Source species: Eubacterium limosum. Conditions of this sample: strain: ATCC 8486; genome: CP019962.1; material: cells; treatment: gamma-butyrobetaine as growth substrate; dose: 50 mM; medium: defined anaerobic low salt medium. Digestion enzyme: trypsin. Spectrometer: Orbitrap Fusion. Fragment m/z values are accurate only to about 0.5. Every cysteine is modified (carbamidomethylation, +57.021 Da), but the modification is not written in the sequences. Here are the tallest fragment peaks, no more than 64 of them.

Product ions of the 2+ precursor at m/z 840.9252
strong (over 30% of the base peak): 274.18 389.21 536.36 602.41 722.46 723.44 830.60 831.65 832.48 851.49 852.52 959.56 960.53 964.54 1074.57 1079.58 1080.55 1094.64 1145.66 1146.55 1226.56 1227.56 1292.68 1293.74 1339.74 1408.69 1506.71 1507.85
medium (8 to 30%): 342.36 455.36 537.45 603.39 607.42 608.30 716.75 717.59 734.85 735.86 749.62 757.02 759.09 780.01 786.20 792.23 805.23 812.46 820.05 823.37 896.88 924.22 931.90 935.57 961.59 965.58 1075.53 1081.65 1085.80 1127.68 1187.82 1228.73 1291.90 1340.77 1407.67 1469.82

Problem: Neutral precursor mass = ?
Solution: In daltons, 1679.836, from (m/z − 1.00728) × 2.

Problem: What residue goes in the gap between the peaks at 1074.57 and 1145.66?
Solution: The peaks are 71.09 apart, matching alanine (A) with residue mass 71.04.

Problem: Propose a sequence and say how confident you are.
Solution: VLELFDLEDAFDVR [99%]

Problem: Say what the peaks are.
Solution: y2+ = 274.18, b3+ = 342.36, y3+ = 389.21, b4+ = 455.36, y4+ = 536.36, y4+ 13C = 537.45, b5+ = 602.41, b5+ 13C = 603.39, y5+ = 607.42, b6+ = 717.59, y6+ = 722.46, y6+ 13C = 723.44, y12++ = 734.85, b7-H2O+ = 812.46, b7+ = 830.60, precursor-H2O++ = 831.65, y7+ = 851.49, y7+ 13C = 852.52, b8+ = 959.56, b8+ 13C = 960.53, y8+ = 964.54, y8+ 13C = 965.58, b9+ = 1074.57, b9+ 13C = 1075.53, y9+ = 1079.58, b10-H2O+ = 1127.68, b10+ = 1145.66, y10+ = 1226.56, y10+ 13C = 1227.56, b11+ = 1292.68, b11+ 13C = 1293.74, y11+ = 1339.74, y11+ 13C = 1340.77, b12+ = 1407.67, b13+ = 1506.71, b13+ 13C = 1507.85